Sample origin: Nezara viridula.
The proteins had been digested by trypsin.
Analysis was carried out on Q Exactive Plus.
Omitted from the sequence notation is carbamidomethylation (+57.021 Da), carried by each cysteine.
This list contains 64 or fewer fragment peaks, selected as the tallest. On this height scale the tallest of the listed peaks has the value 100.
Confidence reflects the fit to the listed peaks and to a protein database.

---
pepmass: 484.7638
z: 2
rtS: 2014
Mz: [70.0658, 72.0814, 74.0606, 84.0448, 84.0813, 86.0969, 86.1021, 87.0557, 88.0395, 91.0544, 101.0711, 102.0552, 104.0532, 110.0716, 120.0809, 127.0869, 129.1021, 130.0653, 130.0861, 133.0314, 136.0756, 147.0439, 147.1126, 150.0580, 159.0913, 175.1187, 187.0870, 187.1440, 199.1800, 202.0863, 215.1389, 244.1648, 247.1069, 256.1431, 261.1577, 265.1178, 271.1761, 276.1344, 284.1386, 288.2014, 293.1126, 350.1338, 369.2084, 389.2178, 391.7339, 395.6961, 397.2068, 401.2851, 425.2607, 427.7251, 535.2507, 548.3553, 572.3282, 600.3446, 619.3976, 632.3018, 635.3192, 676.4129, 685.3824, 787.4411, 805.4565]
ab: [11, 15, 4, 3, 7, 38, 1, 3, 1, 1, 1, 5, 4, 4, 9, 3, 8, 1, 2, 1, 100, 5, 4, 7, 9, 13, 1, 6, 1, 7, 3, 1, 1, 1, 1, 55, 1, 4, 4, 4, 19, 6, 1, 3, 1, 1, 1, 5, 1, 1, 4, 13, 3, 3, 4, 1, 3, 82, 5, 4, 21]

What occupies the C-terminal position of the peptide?
Arginine, symbol R.

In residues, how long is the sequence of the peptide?
Its length is 8 residues.

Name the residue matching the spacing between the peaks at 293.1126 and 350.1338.
The difference is 57.0212, which corresponds to glycine (G), residue mass 57.0215.

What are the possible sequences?
YEGAFLIR [secure, 99%]

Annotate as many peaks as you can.
  84.0448 Imm-E-H2O
  86.0969 Imm-L/I
  102.0552 Imm-E
  120.0809 Imm-F
  136.0756 Imm-Y
  175.1187 y1
  261.1577 internal FL
  265.1178 a2
  271.1761 y2-NH3
  276.1344 internal GAF
  288.2014 y2
  293.1126 b2
  350.1338 b3
  389.2178 internal GAFL
  401.2851 y3
  548.3553 y4
  619.3976 y5
  676.4129 y6
  787.4411 y7-H2O
  805.4565 y7